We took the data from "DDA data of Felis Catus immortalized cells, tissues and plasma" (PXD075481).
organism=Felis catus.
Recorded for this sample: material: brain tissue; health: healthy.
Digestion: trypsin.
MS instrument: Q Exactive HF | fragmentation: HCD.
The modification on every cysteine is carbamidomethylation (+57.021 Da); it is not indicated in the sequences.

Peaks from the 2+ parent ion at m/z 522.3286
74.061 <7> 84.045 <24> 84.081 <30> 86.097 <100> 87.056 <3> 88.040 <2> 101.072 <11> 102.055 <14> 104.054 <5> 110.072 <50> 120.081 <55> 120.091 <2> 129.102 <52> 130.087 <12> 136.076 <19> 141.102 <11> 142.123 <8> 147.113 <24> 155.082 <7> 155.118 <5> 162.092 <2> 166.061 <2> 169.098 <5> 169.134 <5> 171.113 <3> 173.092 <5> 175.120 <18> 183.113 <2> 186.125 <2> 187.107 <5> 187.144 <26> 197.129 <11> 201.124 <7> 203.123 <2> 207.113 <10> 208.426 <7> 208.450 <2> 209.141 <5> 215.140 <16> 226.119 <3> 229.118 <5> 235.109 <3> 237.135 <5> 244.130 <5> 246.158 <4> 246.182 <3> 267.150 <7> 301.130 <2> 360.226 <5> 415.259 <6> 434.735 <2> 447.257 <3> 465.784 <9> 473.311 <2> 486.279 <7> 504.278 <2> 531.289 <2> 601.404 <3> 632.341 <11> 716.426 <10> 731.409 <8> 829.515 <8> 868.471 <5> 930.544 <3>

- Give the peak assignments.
  * 74.06 = imm. T
* 84.08 = imm. K-NH3
* 86.10 = imm. L/I
* 87.06 = imm. N
* 88.04 = imm. D
* 129.10 = y1-H2O+
* 130.09 = y1-NH3+
* 147.11 = y1+
* 187.14 = a2+
* 197.13 = b2-H2O+
* 215.14 = b2+
* 246.18 = y2+
* 360.23 = y3+
* 415.26 = y7++
* 465.78 = y8++
* 473.31 = y4+
* 601.40 = y5+
* 716.43 = y6+
* 829.52 = y7+

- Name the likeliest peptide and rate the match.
  LTLDKLNVK (0.99)

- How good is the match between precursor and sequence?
  We calculate m/z 522.3266, so the error is +3.8 ppm.

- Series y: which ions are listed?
  y1, y2, y3, y4, y5, y6, y7 and y8.

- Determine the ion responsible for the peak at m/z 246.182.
  Peak at m/z 246.182, assigned y2+: the last 2 residues (VK), charge 1+.